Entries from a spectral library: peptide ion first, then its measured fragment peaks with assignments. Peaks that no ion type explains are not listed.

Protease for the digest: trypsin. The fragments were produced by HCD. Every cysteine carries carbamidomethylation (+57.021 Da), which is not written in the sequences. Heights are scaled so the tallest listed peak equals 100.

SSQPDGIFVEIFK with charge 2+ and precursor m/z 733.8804
-----
147.11 / 19.4 (y1)
157.06 / 18.7 (b2-H2O)
270.11 / 13.8 (PDG internal)
285.12 / 16.7 (b3-H2O)
294.18 / 61.1 (y2)
376.19 / 12.6 (FVE internal)
383.19 / 14.3 (PDGI internal)
407.26 / 12.1 (y3)
530.26 / 12.8 (PDGIF internal)
536.31 / 22.0 (y4)
629.33 / 16.7 (PDGIFV internal)
635.38 / 14.9 (y5)
637.84 / 17.0 (y11-H2O²⁺)
782.45 / 44.2 (y6)
952.55 / 20.9 (y8)
1067.59 / 16.1 (y9)
1164.63 / 100.0 (y10)
-----
Estimated confidence: 99%

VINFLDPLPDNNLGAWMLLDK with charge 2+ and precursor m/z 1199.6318
-----
185.16 / 19.2 (a2)
213.16 / 36.6 (b2)
327.20 / 81.3 (b3)
375.20 / 38.9 (INF internal)
446.28 / 27.8 (a4)
474.27 / 48.6 (b4)
488.31 / 24.2 (y4)
490.23 / 31.8 (NFLD internal)
805.43 / 22.7 (y6)
933.49 / 35.3 (y8)
1274.65 / 19.7 (y11)
1486.73 / 96.3 (y13)
1696.87 / 77.5 (y15)
1697.87 / 100.0 (y15 iso1)
-----
Estimated confidence: 99%

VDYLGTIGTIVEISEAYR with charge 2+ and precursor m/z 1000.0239
-----
175.12 / 4.3 (y1)
215.10 / 5.1 (b2)
249.16 / 5.9 (YL-CO internal)
254.15 / 6.1 (LGT-H2O internal)
272.16 / 2.5 (LGT internal)
277.15 / 4.5 (YL internal)
279.10 / 5.0 (DY internal)
338.18 / 3.5 (y2)
378.17 / 26.3 (b3)
392.18 / 4.7 (DYL internal)
409.22 / 6.5 (y3)
449.20 / 3.4 (DYLG internal)
463.25 / 4.3 (a4)
491.25 / 4.6 (b4)
538.26 / 3.6 (y4)
625.29 / 13.2 (y5)
631.31 / 14.8 (b6-H2O)
649.32 / 3.6 (b6)
738.38 / 10.7 (y6)
744.39 / 6.4 (b7-H2O)
801.41 / 3.0 (b8-H2O)
867.42 / 14.3 (y7)
902.46 / 2.9 (b9-H2O)
966.49 / 31.9 (y8)
1079.57 / 17.8 (y9)
1180.62 / 18.9 (y10)
1219.62 / 8.5 (y11-H2O)
1237.64 / 100.0 (y11)
1350.72 / 29.0 (y12)
1451.77 / 14.4 (y13)
1490.78 / 8.9 (y14-H2O)
1508.79 / 41.0 (y14)
-----
Estimated confidence: 99%

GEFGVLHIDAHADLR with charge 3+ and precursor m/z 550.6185
-----
159.08 / 34.1 (a2)
175.12 / 11.9 (y1)
187.07 / 23.5 (b2)
205.10 / 12.9 (FG internal)
223.15 / 17.4 (LH-CO internal)
251.15 / 29.2 (LH internal)
288.20 / 100.0 (y2)
306.17 / 10.7 (y5²⁺)
474.27 / 17.8 (y4)
524.27 / 28.7 (y9²⁺)
580.81 / 20.8 (y10²⁺)
611.33 / 10.3 (y5)
658.86 / 17.2 (y12²⁺)
682.36 / 20.7 (y6)
732.40 / 12.2 (y13²⁺)
732.90 / 13.6 (y13²⁺ iso1)
797.39 / 47.3 (y7)
910.47 / 46.8 (y8)
1047.52 / 23.6 (y9)
-----
Estimated confidence: 99%

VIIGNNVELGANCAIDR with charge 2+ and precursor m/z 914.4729
-----
175.12 / 28.1 (y1)
185.16 / 44.2 (a2)
213.16 / 53.7 (b2)
229.09 / 4.2 (NN internal)
285.16 / 4.8 (IGN internal)
286.11 / 4.8 (GNN internal)
290.15 / 11.9 (y2)
342.20 / 14.6 (VEL internal)
399.20 / 5.3 (IGNN internal)
403.23 / 10.0 (y3)
594.32 / 13.6 (b6-NH3)
634.30 / 4.4 (y5)
748.34 / 16.2 (y6)
819.38 / 14.3 (y7)
876.40 / 94.7 (y8)
989.48 / 68.8 (y9)
1100.52 / 10.5 (y10-H2O)
1118.53 / 100.0 (y10)
1217.59 / 34.6 (y11)
1331.63 / 23.7 (y12)
1445.67 / 11.7 (y13)
1485.67 / 9.0 (y14-NH3)
1486.68 / 9.1 (y14-NH3 iso1)
1502.70 / 40.0 (y14)
1503.71 / 44.4 (y14 iso1)
1615.79 / 12.6 (y15)
1616.78 / 16.0 (y15 iso1)
-----
Estimated confidence: 99%

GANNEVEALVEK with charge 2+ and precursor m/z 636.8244
-----
147.11 / 27.8 (y1)
229.09 / 26.0 (NN internal)
229.12 / 17.4 (EV internal)
258.14 / 36.5 (y2-H2O)
276.16 / 40.4 (y2)
300.16 / 11.3 (VEA internal)
314.17 / 17.1 (EAL internal)
340.12 / 16.6 (b4-NH3)
358.13 / 14.5 (NNE internal)
375.22 / 46.8 (y3)
413.24 / 21.7 (VEAL internal)
469.16 / 16.9 (b5-NH3)
486.20 / 10.8 (b5)
488.31 / 28.3 (y4)
559.34 / 42.7 (y5)
670.38 / 18.4 (y6-H2O)
688.39 / 89.3 (y6)
787.46 / 100.0 (y7)
916.50 / 28.7 (y8)
1030.54 / 24.5 (y9)
-----
Estimated confidence: 99%